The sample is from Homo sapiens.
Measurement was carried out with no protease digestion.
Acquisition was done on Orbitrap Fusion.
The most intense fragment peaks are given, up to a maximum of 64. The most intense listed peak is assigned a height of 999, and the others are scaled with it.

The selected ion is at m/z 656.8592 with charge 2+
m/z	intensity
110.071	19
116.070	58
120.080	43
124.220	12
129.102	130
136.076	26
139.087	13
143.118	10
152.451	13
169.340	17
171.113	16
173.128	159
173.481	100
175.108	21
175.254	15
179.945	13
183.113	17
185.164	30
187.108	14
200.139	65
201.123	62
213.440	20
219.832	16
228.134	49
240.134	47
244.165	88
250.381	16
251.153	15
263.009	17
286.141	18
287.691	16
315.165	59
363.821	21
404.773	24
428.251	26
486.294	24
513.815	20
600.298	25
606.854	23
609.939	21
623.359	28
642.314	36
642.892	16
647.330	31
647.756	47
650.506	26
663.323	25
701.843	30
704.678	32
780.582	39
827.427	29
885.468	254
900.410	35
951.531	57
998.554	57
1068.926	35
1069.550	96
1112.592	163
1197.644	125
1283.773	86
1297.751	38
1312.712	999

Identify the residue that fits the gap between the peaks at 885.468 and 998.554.
For a gap of 113.086, the match is leucine or isoleucine (L/I), with residue mass 113.084.

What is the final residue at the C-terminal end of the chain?
Proline (P)

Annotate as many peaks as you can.
- y1, 116.070
- y2, 244.165
- y4, 486.294
- y8, 885.468
- y9, 998.554
- y10, 1112.592
- b2, 201.123
- b3, 315.165
- b4, 428.251
- b6, 600.298
- b8, 827.427
- b10, 1069.550
- b11, 1197.644
- b2-H2O, 183.113
- a2, 173.128
- precursor, 1312.712
- internal IGD, 286.141

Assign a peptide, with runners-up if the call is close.
SLNIGDVQLEKP
Confidence: secure, 99%
Lower-ranked matches: none

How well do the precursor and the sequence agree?
The expected m/z is 656.8590, making the error +0.3 ppm.

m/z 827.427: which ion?
The ion observed at m/z 827.427 is b8. It represents the first 8 residues (SLNIGDVQ), charge 1+.